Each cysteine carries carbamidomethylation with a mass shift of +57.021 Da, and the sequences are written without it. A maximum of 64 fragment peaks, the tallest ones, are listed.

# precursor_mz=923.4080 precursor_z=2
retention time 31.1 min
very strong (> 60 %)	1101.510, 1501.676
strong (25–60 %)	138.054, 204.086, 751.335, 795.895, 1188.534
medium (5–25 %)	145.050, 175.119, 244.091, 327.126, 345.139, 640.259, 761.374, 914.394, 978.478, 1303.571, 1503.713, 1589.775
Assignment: QDTPTDSPNETENEIR (90%)
PTMs: none
Formula: C73H116N22O34
Calculated monoisotopic mass: 1844.8024 Da
Precursor error: -0.5 ppm
Matched intensity: 68%
Bond coverage: 7 of 15
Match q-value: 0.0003
Organism: Nasonia vitripennis
Precursor neutral mass: 1844.801 Da
Peak identities: 175.119: y1 | 244.091: b2 | 327.126: b3-H2O | 345.139: b3 | 640.259: b6-H2O | 751.335: y13++ | 761.374: y6 | 914.394: precursor-H2O++ | 1101.510: y9 | 1188.534: y10 | 1303.571: y11 | 1501.676: y13

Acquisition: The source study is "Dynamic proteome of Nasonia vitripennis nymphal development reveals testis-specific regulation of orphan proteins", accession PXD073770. This one is from Nasonia vitripennis. Digestion was done with trypsin. What were the spectra measured on? Q Exactive HF.